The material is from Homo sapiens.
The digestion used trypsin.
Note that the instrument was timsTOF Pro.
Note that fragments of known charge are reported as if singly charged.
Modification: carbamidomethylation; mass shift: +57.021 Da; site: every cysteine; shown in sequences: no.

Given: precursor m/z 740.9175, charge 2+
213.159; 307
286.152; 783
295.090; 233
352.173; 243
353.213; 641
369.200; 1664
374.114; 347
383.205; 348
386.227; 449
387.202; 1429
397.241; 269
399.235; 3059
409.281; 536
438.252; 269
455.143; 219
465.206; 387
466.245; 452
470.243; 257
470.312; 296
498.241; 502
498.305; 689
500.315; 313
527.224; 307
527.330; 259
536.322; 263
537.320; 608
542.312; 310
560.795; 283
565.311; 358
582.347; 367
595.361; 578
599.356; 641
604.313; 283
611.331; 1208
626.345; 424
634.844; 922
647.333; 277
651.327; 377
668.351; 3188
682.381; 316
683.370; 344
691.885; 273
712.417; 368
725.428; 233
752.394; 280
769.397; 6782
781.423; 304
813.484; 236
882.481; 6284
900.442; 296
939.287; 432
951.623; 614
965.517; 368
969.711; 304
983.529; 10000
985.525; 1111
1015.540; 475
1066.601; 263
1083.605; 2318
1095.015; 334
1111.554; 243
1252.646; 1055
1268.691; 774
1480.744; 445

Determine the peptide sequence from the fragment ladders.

Given a precursor m/z of 740.9175 and a charge of 2+, the neutral mass equals 1479.820 Da.

y series from the C-terminal end, starting value H2O + H+ (19.018):
y? 369.200: +350.182 = a stretch of undetermined residues
y? 498.241: +129.041 = E
y? 611.331: +113.090 = L/I
y? 668.351: +57.020 = G
y? 769.397: +101.046 = T
y? 882.481: +113.084 = L/I
y? 983.529: +101.048 = T
y? 1268.691: +285.162 = tentatively E + R, or V + W, order unknown
Subtract the last y ion from the whole peptide (MH+): 212.14 = tentatively L/I + V, order unknown

Stepping through the b ions from the N-terminus, beginning from a proton (1.007):
b2 213.159: +212.152 = tentatively L/I + V, order unknown
b3 399.235: +186.076 = W
b4 498.305: +99.070 = V
b5 599.356: +101.051 = T
b7 813.484: +214.128 = tentatively L/I + T, order unknown

The steps fix [212.152 Da]WVTLTGLE[350.182 Da], where a mass stands for residues that they leave open. L = Leu or Ile.

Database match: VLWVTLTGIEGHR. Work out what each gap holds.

Gap 212.152 -> VL (212.152)
Gap 350.182 -> GHR (350.181)
The whole peptide comes to 1479.820 Da, against 1479.820 measured.

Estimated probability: 99%
Fragment assignments:
213.159: b2
352.173: y3-17
369.200: y3
387.202: WVT internal
399.235: b3
470.312: a4
498.241: y4
498.305: b4
599.356: b5
611.331: y5
634.844: y11^2
651.327: y6-17
668.351: y6
682.381: y12-18^2
769.397: y7
813.484: b7
882.481: y8
965.517: y9-18
983.529: y9
1268.691: y11